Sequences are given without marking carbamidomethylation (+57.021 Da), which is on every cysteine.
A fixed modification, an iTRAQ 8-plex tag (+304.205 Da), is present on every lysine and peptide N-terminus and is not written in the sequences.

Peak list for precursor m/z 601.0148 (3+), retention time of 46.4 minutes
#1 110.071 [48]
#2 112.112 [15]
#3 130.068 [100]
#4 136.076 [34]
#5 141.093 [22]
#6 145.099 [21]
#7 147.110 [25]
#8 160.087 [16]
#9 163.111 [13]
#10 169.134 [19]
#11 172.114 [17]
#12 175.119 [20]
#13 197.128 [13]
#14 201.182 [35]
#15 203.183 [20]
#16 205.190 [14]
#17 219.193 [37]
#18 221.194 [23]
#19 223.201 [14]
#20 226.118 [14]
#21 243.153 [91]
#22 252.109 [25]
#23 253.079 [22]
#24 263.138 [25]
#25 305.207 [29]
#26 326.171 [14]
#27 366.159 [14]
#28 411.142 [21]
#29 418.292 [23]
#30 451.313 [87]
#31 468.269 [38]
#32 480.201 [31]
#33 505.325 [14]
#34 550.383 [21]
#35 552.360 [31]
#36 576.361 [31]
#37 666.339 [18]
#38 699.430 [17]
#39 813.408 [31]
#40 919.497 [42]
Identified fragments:
| m/z | ion |
|---|---|
| 451.313 | y1+ +K |
| 550.383 | y2+ +V |
| 666.339 | b3+ +M(ox)DV |
| 813.408 | b4+ +F |
Candidates, best first:
1. M(ox)DVFPVEIVK - very likely, 90%
Modifications: oxidation on M1
Calculated mass: 1800.0317 Da
Precursor mass error: -5.0 ppm
Explained intensity: 14%
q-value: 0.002
Protein: Neurabin-1 (C7M84_007088, A0A3R7QCF4)
Residues: 724-733
Stretches of unproven order: M1-V3, P5-I8

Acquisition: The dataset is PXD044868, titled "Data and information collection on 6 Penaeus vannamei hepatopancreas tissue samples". Sample organism: Penaeus vannamei. Sample details: material: hepatopancreas; treatment: white spot syndrome virus infection; time: 12 h post infection. The sample was digested using trypsin. Run on Q Exactive HF.